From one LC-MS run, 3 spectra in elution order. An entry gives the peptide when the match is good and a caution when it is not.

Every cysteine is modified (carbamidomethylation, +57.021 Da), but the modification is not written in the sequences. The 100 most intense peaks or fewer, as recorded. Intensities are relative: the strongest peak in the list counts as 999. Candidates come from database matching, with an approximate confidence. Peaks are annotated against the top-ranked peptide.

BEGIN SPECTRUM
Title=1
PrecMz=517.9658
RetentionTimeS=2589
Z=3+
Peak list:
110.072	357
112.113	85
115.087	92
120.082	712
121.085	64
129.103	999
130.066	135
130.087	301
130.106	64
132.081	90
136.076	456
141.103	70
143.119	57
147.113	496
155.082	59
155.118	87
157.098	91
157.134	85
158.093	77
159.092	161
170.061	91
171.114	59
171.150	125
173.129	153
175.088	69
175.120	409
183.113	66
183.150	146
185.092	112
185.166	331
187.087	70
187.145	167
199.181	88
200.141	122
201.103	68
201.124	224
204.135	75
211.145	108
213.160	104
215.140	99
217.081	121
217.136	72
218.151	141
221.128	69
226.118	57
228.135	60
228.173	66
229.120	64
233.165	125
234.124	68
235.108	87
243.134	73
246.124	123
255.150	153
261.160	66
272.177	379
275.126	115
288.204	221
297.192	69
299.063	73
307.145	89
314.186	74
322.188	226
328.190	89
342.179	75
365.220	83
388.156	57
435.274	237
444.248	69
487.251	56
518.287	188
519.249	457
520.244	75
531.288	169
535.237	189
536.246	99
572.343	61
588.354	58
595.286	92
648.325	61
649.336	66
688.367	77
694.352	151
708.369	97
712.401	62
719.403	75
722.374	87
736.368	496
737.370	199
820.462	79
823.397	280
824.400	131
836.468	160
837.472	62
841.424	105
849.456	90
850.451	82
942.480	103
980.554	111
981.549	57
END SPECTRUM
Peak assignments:
y1	147.113
y2	218.151
y3	365.220
y3 2+	183.113
y8	980.554
y12 2+	712.401
b4	444.248
b5	572.343
y1-H2O	129.103
y1-NH3	130.087
y2-H2O	200.141
y2-NH3	201.124
F immonium	120.082
F immonium isotope	121.085
y1-H2O isotope	130.106
y8 isotope	981.549
Shortlist:
#1 KSEVKP(+15.99)FEIIFAK - 65%

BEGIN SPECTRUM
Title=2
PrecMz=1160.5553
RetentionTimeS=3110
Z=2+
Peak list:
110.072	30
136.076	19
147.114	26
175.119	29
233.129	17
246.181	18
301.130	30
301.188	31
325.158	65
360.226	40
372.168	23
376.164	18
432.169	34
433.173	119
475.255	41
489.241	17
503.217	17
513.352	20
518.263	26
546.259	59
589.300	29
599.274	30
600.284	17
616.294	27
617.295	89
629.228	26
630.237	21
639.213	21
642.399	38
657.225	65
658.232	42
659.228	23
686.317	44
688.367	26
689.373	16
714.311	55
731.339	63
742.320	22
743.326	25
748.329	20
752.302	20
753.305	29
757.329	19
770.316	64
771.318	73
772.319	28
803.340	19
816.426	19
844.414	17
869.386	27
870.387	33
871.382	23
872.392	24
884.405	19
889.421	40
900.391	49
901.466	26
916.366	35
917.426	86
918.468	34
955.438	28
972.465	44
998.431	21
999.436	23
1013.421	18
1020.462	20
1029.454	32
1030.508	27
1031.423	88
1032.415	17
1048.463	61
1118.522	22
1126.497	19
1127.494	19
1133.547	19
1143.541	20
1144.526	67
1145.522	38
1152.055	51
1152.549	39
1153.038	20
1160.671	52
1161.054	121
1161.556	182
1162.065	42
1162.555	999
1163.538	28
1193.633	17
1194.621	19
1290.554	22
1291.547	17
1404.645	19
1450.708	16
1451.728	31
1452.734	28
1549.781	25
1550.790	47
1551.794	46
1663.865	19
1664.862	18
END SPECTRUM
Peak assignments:
y1	147.114
y2	246.181
y3	360.226
y4	475.255
y6	688.367
y7	816.426
y10	1193.633
y12	1451.728
y13	1550.790
y14	1663.865
b6	657.225
b7	770.316
b8	869.386
b9	998.431
b11	1290.554
b6-H2O	639.213
b7-H2O	752.302
b18-NH3 2+	1029.454
a7	742.320
p-NH3 2+	1152.055
H immonium	110.072
Y immonium	136.076
b6 isotope	658.232
y6 isotope	689.373
b9 isotope	999.436
p-NH3 2+ isotope	1152.549
b11 isotope	1291.547
y12 isotope	1452.734
y13 isotope	1551.794
y14 isotope	1664.862
Shortlist:
#1 EDGSMHIVEQ(+0.98)YLTQNVDNVK - 80%
#2 EDGSMHIVEQYLTQ(+0.98)NVDNVK - 5%
Same sequence; the site is what is uncertain.

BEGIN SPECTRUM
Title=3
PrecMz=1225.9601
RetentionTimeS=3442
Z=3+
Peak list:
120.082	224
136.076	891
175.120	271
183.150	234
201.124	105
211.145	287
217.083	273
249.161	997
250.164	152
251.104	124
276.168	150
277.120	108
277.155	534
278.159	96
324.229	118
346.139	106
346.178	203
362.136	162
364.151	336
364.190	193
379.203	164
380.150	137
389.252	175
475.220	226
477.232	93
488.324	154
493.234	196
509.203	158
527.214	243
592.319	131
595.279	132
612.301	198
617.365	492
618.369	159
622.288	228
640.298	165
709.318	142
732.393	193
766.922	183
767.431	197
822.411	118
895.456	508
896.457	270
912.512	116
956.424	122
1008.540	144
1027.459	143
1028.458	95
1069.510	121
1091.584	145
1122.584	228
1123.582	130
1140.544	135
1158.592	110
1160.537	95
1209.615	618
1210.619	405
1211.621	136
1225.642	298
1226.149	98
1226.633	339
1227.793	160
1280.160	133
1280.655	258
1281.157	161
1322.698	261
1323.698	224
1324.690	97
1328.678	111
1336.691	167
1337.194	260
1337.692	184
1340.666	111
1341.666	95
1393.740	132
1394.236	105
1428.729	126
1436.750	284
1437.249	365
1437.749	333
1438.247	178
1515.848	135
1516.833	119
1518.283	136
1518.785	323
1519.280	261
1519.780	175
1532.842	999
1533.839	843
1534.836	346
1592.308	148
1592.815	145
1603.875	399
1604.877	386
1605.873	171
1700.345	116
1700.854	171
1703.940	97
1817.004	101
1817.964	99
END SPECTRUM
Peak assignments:
y1	175.120
y2	276.168
y3	389.252
y4	488.324
y5	617.365
y6	732.393
y7	895.456
y8	1008.540
y9	1122.584
y10	1209.615
y11	1322.698
y13	1532.842
y13 2+	766.922
y14	1603.875
y16	1817.004
y22 2+	1280.160
y23 2+	1336.691
y25 2+	1436.750
y26 2+	1518.283
b2	277.155
b3	364.190
b4	493.234
b5	640.298
b29 2+	1700.345
b3-H2O	346.178
b4-H2O	475.220
b5-H2O	622.288
a2	249.161
internal PL-CO	183.150
internal SL	201.124
internal PL	211.145
internal SE	217.083
internal YS	251.104
internal EF	277.120
internal PLL	324.229
internal SEF-H2O	346.139
internal YSE-H2O	362.136
internal SEF	364.151
internal YSE	380.150
internal YSEF	527.214
F immonium	120.082
Y immonium	136.076
a2 isotope	250.164
b2 isotope	278.159
y5 isotope	618.369
y7 isotope	896.457
y9 isotope	1123.582
y10 isotope	1210.619
y10 2nd isotope	1211.621
y22 2+ isotope	1280.655
y22 2+ 2nd isotope	1281.157
y11 isotope	1323.698
y11 2nd isotope	1324.690
y23 2+ isotope	1337.194
y23 2+ 2nd isotope	1337.692
y25 2+ isotope	1437.249
y25 2+ 2nd isotope	1437.749
y25 2+ 3rd isotope	1438.247
y26 2+ isotope	1518.785
y26 2+ 2nd isotope	1519.280
y26 2+ 3rd isotope	1519.780
y13 isotope	1533.839
y13 2nd isotope	1534.836
y14 isotope	1604.877
y14 2nd isotope	1605.873
b29 2+ isotope	1700.854
Shortlist:
#1 LYSEFYSLLNETFNHNVAPLLSNIYDEVLTR with an M+1 precursor - 95%
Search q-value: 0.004

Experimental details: Digested with trypsin. The peptide ions were fragmented by HCD; the mass spectrometer was Q Exactive HF-X.